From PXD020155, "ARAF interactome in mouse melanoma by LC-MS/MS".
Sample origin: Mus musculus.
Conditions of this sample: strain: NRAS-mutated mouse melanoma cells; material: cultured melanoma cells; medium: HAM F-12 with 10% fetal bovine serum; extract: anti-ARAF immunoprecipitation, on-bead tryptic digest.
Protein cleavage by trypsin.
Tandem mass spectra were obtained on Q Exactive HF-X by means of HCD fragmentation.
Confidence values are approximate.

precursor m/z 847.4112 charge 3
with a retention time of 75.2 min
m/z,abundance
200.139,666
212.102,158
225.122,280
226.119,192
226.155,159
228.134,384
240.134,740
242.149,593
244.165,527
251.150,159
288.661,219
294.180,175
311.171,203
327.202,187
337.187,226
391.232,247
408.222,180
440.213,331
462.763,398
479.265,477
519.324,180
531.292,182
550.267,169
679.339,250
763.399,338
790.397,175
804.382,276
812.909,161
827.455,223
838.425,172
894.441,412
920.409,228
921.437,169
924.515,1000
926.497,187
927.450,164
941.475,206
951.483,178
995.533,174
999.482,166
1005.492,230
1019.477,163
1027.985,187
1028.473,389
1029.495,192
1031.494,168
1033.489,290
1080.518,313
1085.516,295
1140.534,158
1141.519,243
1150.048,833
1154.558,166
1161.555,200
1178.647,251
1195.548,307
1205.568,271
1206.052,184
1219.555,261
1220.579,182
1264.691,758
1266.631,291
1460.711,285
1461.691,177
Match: LQEDYDRIQLADWMEDKFPK (confidence 99%)
Modified residues: none
Cleavages seen: 13 of 19
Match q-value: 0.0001
Observed mass: 2539.212 Da
Peaks accounted for: 1150.048 y18++; 242.149 b2+; 244.165 y2+; 894.441 y7+; 763.399 y6+; 1080.518 y8+; 1195.548 y9+; 1085.516 y17++; 1033.489 b8+; 1460.711 b12+; 225.122 b2-NH3+; 1205.568 y19-NH3++; 391.232 y3+; 1141.519 y18-NH3++; 920.409 b7+; 1161.555 b9+; 1027.985 y16++; 519.324 y4+; 1019.477 y16-NH3++; 226.155 y2-H2O+; 1140.534 b18-NH3++